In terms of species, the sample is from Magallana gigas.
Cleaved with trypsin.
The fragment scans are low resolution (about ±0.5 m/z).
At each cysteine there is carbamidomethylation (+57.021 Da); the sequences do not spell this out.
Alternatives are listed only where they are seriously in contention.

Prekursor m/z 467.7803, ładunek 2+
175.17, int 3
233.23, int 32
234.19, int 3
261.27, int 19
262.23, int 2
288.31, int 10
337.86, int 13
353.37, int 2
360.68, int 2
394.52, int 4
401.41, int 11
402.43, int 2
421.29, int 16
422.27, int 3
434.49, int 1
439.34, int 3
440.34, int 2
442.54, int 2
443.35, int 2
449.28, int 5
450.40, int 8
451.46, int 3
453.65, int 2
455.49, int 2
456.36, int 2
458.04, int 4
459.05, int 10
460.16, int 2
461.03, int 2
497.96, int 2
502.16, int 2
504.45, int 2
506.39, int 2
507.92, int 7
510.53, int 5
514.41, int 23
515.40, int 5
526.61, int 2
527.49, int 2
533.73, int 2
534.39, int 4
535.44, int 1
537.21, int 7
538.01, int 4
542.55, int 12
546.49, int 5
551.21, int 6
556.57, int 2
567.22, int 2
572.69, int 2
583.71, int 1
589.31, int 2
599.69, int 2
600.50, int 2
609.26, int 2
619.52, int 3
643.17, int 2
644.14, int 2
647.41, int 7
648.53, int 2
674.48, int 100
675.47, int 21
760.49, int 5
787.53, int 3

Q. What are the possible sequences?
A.
- FLCLLLR 99%

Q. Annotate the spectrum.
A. 175.17 (y1) | 233.23 (a2) | 261.27 (b2) | 288.31 (y2) | 337.86 (y5 2+) | 401.41 (y3) | 402.43 (y3 iso1) | 421.29 (b3) | 422.27 (b3 iso1) | 459.05 (parent-H2O 2+) | 514.41 (y4) | 515.40 (y4 iso1) | 534.39 (b4) | 535.44 (b4 iso1) | 647.41 (b5) | 648.53 (b5 iso1) | 674.48 (y5) | 675.47 (y5 iso1) | 760.49 (b6) | 787.53 (y6)